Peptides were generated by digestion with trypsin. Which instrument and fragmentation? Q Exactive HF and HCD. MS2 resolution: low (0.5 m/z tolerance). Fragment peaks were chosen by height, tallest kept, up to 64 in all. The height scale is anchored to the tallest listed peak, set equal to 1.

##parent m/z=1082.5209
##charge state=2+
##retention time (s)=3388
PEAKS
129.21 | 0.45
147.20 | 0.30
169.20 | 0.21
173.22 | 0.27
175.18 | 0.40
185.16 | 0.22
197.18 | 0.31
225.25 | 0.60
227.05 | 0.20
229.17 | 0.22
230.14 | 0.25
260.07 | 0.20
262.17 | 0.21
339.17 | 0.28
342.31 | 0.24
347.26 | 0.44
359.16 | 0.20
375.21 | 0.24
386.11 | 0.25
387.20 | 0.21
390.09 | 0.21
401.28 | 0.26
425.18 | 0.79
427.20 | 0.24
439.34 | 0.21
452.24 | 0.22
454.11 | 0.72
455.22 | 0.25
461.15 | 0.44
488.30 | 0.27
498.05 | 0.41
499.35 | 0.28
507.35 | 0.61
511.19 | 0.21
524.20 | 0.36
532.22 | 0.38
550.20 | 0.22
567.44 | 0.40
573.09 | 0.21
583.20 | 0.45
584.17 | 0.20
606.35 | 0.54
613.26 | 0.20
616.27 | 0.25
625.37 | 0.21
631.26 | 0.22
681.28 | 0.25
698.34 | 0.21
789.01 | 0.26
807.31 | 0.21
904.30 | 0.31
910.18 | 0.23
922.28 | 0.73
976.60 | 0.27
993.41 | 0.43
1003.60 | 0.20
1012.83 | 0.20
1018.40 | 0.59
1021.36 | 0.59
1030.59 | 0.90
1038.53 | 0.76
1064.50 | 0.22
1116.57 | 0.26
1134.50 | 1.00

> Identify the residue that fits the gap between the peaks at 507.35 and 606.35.
The gap amounts to 99.00; the matching residue is valine (V) at residue mass 99.07.

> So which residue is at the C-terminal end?
K (lysine).

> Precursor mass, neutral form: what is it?
First m/z − 1.00728, then × 2: 2163.027 Da.

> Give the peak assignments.
147.20 -> y1, 347.26 -> y3, 507.35 -> y4, 606.35 -> y5, 1030.59 -> y9, 225.25 -> b2, 339.17 -> b3, 454.11 -> b4, 583.20 -> b5, 807.31 -> b7, 922.28 -> b8, 1021.36 -> b9, 511.19 -> b9(2+), 1134.50 -> b10, 616.27 -> b11(2+), 129.21 -> y1-H2O, 904.30 -> b8-H2O, 1116.57 -> b10-H2O, 197.18 -> a2, 455.22 -> b4 13C, 584.17 -> b5 13C

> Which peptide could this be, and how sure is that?
SHNDEHSDVLPVLDVC[+57.0215]SLK
Certainty: 99%

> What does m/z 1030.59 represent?
You are looking at y9 at m/z 1030.59, which corresponds to the last 9 residues (PVLDVCSLK), charge 1+.

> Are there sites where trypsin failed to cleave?
None.